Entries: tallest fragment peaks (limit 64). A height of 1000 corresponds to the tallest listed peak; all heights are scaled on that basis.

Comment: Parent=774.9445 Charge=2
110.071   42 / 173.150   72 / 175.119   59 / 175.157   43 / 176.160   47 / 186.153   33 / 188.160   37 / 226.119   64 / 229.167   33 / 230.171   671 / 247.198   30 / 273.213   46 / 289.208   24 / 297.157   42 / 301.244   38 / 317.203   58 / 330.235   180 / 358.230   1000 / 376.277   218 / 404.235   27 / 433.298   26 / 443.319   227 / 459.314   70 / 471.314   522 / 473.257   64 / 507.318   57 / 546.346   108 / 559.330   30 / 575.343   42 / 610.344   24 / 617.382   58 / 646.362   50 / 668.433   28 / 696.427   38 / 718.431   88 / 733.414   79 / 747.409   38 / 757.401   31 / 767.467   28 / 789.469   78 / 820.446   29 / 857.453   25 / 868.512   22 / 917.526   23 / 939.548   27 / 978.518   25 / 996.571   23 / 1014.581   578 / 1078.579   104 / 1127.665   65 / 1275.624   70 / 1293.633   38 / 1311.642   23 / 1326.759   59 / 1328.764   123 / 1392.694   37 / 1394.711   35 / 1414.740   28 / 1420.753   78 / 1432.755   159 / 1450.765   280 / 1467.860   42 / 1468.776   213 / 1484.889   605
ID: [+229.1629]-QIPQATASM[+15.9949]K[+229.1629]
Conf.: very high, 99%
PTMs: a TMT 6/10/11-plex tag on the N-terminus, oxidation on M9 and a TMT 6/10/11-plex tag on K10; Monoisotopic mass: 1547.8747 Da; Precursor error: -0.2 ppm; Intensity explained: 59%; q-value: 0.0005; Source protein: D-3-phosphoglycerate dehydrogenase (PHGDH, O43175); Species: Homo sapiens; Order not shown by the fragments: P3-Q4, S8-M9
Ion assignments: 376.277 = y1, 610.344 = y3, 1078.579 = y8, 358.230 = b1, 471.314 = b2, 696.427 = b4, 767.467 = b5, 868.512 = b6, 939.548 = b7, 459.314 = y2-64, 546.346 = y3-64, 617.382 = y4-64, 718.431 = y5-64, 789.469 = y6-64, 917.526 = y7-64, 1014.581 = y8-64, 1127.665 = y9-64, 330.235 = a1, 443.319 = a2, 668.433 = a4, 297.157 = PQA internal, 230.171 = tag ion

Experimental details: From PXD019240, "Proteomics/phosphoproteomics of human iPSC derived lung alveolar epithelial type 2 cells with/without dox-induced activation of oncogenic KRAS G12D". organism=Homo sapiens. Sample details: strain: iPSC line with NKX2-1 GFP and SFTPC tdTomato reporters; material: iPSC-derived alveolar epithelial type 2 cells; genotype: doxycycline-inducible KRAS G12D in AAVS1; extract: whole proteome; tmt mix: doxycycline vs vehicle. Proteins were proteolysed with trypsin. Run on Q Exactive HF-X. The peak lists were processed by MaxQuant, which moves fragments of known charge to their 1+ m/z.